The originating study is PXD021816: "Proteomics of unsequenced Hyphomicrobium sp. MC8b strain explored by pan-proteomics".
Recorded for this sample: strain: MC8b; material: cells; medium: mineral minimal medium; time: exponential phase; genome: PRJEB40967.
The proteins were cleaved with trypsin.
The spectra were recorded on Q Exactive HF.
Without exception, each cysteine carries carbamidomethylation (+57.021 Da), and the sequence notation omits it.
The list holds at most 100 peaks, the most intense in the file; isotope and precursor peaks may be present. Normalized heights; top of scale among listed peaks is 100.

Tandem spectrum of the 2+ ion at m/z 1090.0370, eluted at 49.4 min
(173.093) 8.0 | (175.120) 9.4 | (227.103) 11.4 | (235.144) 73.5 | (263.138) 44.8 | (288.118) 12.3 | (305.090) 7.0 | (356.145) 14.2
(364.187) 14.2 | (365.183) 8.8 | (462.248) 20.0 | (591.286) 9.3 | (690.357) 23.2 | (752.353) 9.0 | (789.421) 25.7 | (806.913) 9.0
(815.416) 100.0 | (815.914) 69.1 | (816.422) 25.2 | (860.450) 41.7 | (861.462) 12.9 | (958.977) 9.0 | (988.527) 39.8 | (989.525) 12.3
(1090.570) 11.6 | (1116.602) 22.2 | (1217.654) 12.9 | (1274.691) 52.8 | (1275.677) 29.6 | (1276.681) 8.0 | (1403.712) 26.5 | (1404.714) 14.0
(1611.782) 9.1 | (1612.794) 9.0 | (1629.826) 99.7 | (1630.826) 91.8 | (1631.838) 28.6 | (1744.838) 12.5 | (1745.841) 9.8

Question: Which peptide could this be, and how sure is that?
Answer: YVTADPEEGTKQAVVETWR, confident

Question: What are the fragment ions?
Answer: 173.09 -> TA internal, 175.12 -> y1, 227.10 -> PE internal, 235.14 -> a2, 263.14 -> b2, 288.12 -> TAD internal, 356.15 -> PEE internal, 364.19 -> b3, 462.25 -> y3, 591.29 -> y4, 690.36 -> y5, 789.42 -> y6, 806.91 -> y14-NH3 2+, 815.42 -> y14 2+, 815.91 -> y14 2+ isotope, 816.42 -> y14 2+ 2nd isotope, 860.45 -> y7, 958.98 -> y17 2+, 988.53 -> y8, 989.53 -> y8 isotope, 1116.60 -> y9, 1217.65 -> y10, 1274.69 -> y11, 1403.71 -> y12, 1404.71 -> y12 isotope, 1611.78 -> y14-H2O, 1612.79 -> y14-H2O isotope, 1629.83 -> y14, 1630.83 -> y14 isotope, 1631.84 -> y14 2nd isotope, 1744.84 -> y15, 1745.84 -> y15 isotope

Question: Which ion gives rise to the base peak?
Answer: m/z 815.416 corresponds to y14 2+, i.e. the last 14 residues (PEEGTKQAVVETWR), charge 2+.

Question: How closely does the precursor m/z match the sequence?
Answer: Error in ppm: +0.1 (calculated m/z 1090.0369).

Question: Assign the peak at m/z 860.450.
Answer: What appears at m/z 860.450 is y7, namely the last 7 residues (AVVETWR), charge 1+.